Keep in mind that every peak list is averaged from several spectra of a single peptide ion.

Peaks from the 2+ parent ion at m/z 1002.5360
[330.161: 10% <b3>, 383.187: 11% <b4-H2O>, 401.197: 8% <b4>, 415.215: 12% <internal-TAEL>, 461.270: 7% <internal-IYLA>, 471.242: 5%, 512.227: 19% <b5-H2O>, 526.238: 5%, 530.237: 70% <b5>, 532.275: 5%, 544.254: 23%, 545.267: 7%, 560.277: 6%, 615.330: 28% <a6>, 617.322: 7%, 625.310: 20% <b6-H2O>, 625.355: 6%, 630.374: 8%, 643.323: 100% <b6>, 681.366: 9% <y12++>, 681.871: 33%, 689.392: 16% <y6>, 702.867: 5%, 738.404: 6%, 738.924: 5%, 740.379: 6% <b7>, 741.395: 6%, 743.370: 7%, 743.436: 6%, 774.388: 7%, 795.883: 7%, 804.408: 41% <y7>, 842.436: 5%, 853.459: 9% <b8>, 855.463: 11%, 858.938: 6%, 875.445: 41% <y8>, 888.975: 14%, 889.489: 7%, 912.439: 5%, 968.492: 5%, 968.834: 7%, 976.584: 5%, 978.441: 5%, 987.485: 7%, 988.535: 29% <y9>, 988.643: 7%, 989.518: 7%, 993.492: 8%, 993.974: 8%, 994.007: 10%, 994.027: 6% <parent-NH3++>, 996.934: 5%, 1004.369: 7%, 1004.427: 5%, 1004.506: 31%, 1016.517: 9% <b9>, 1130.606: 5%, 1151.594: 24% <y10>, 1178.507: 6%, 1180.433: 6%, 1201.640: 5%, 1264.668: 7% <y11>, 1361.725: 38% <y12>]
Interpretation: EVTAELPIYLAN(deam)SLNSLR
Chance of being right: 0.95
Mods: deamidation on N12
Monoisotopic mass: 2003.0575 Da
Intensity explained: 60%
Order not fixed by the main ion series: E1-T3, S13-R18

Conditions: The sample under study is from Zea mays. Fragmentation = CID.